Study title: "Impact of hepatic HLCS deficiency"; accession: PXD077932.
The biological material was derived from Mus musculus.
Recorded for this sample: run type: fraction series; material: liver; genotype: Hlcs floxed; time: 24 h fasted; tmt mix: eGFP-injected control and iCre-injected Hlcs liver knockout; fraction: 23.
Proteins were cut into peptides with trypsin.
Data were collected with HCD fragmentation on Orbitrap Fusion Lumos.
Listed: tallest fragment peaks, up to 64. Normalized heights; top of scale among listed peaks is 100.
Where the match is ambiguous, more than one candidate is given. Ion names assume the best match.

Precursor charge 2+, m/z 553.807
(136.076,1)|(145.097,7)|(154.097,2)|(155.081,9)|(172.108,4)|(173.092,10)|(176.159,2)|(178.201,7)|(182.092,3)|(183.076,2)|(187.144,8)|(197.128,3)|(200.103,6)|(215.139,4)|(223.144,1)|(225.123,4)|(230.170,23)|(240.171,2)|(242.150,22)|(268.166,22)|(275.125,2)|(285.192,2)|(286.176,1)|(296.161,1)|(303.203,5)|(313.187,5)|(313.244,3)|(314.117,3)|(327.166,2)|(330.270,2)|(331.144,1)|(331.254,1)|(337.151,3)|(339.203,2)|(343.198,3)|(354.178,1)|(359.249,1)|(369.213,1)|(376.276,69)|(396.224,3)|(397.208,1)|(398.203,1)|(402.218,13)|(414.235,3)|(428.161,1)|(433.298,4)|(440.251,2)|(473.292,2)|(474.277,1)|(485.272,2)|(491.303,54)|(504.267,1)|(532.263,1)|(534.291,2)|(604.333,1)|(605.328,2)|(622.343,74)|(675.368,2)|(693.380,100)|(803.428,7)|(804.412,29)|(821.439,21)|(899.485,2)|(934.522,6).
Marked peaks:
m/z 376.28: y1
m/z 491.30: y2
m/z 622.34: y3
m/z 693.38: y4
m/z 821.44: y5
m/z 934.52: y6
m/z 173.09: b2
m/z 286.18: b3
m/z 414.24: b4
m/z 485.27: b5
m/z 359.25: y1-NH3
m/z 473.29: y2-H2O
m/z 474.28: y2-NH3
m/z 604.33: y3-H2O
m/z 675.37: y4-H2O
m/z 803.43: y5-H2O
m/z 804.41: y5-NH3
m/z 402.22: y5-H2O++
m/z 155.08: b2-H2O
m/z 268.17: b3-H2O
m/z 396.22: b4-H2O
m/z 397.21: b4-NH3
m/z 145.10: a2
m/z 172.11: int(QA-CO)
m/z 187.14: int(TL-CO)
m/z 197.13: int(TL-H2O)
m/z 200.10: int(QA)
m/z 215.14: int(TL)
m/z 242.15: int(LQ)
m/z 313.19: int(LQA)
m/z 331.14: int(QAM)
m/z 343.20: int(TLQ)
m/z 230.17: cleaved tag
Best match: ATLQAMDK(tmt) 0.99
Mods: a TMT 6/10/11-plex tag on K8
Molecular formula: C44[13C]4H84N11[15N]O15S
Theoretical neutral mass: 1105.6004 Da
Share of listed intensity explained: 88%
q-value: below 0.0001
Source protein: Kynurenine--oxoglutarate transaminase 1 (Kyat1, Q8BTY1)
Position in protein: 406-413
Organism: Mus musculus
Precursor neutral mass: 1105.599 Da
Residues the ladder does not order: A1-T2